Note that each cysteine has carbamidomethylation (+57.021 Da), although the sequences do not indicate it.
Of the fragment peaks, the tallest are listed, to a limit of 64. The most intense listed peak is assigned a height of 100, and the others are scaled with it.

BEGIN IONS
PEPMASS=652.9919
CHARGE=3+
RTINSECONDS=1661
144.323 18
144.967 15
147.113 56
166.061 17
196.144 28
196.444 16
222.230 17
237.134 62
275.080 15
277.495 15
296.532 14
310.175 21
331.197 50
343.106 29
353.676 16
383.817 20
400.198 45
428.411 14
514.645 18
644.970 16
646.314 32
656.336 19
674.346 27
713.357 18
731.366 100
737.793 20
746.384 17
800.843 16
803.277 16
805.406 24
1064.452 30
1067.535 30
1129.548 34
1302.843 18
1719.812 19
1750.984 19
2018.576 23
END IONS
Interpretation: TSRLTDGPPDATVDQQQK (fairly high)
Formula: C80H133N25O32 | Monoisotopic mass: 1955.9548 Da | Mass error: -0.5 ppm | Share of listed intensity explained: 28% | Cleavages seen: 5 of 17 | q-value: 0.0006 | Source protein: Advillin (AVIL, A0A671YD41)
Peaks accounted for: 147.113 = y1; 646.314 = y5; 674.346 = b6; 713.357 = b7-H2O; 731.366 = b7; 1129.548 = y10

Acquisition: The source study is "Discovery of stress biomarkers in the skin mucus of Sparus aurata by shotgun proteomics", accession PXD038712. The biological material was derived from Sparus aurata. The digest was prepared with trypsin. Instrument for these spectra: Q Exactive.